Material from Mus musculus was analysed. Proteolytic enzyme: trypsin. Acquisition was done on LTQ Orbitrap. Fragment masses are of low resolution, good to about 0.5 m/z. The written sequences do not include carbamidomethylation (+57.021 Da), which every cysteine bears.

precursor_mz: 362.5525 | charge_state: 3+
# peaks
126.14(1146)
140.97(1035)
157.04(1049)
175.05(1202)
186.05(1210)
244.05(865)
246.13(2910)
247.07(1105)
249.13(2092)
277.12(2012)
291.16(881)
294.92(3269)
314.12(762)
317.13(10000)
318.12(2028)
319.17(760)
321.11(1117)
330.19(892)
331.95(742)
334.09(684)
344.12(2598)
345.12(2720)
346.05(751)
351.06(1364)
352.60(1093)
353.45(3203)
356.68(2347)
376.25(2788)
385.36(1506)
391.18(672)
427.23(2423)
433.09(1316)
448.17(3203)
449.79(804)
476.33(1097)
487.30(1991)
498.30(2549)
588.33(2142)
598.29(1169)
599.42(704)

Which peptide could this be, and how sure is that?
* QGKTALAVAAR (very strong)

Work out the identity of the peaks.
y1-H2O 157.04
y1 175.05
b2 186.05
y5++ or b5++ 244.05
y2 246.13
b6-H2O++ 291.16
b3 314.12
y3 317.13
precursor-H2O+++ 356.68
b8-H2O++ 376.25
b8++ 385.36
y5 487.30

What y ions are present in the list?
y1, y2, y3 and y5.

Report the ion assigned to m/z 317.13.
The peak at m/z 317.13 is the ion y3, which here means the last 3 residues (AAR), charge 1+.

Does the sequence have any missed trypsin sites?
Yes, 1; the enzyme did not cut after K3.

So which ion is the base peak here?
The peak at m/z 317.13 comes from y3, that is, the last 3 residues (AAR), charge 1+.